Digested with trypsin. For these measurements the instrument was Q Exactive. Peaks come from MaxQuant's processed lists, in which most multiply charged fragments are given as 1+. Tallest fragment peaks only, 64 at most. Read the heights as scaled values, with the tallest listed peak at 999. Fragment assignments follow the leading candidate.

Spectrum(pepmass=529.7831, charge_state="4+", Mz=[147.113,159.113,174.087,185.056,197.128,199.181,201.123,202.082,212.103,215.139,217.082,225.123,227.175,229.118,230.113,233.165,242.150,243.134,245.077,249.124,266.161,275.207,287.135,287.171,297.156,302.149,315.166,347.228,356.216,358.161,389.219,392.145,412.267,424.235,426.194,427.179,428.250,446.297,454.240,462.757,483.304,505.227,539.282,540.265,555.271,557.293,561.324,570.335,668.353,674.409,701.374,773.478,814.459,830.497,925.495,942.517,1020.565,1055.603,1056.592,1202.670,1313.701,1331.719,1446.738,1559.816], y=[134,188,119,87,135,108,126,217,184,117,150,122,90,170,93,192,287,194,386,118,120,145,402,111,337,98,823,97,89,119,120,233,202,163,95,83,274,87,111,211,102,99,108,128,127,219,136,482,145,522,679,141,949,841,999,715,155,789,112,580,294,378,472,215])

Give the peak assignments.
m/z 147.11: y1
m/z 275.21: y2
m/z 412.27: y3
m/z 483.30: y4
m/z 570.34: y5
m/z 701.37: y6
m/z 814.46: y7
m/z 942.52: y8
m/z 1055.60: y9
m/z 1202.67: y10
m/z 1331.72: y11
m/z 1446.74: y12
m/z 1559.82: y13
m/z 202.08: b2
m/z 315.17: b3
m/z 428.25: b4
m/z 557.29: b5
m/z 925.50: y8-NH3
m/z 462.76: y8-H2O²⁺
m/z 1313.70: y11-H2O
m/z 185.06: b2-NH3
m/z 297.16: b3-H2O
m/z 539.28: b5-H2O
m/z 540.27: b5-NH3
m/z 174.09: a2
m/z 287.17: a3
m/z 199.18: internal II-CO
m/z 201.12: internal SI
m/z 215.14: internal IE-CO
m/z 217.08: internal DE-CO
m/z 225.12: internal IE-H2O
m/z 227.18: internal II
m/z 229.12: internal LD
m/z 242.15: internal LQ
m/z 243.13: internal IE
m/z 245.08: internal DE
m/z 266.16: internal HK
m/z 356.22: internal IIE
m/z 358.16: internal ELD
m/z 389.22: internal FLQ
m/z 392.15: internal DEF
m/z 427.18: internal MSAH
m/z 505.23: internal LDEF

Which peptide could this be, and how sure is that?
NSIIELDEFLQLMSAHKK
Probability: 99%
Alternatives: none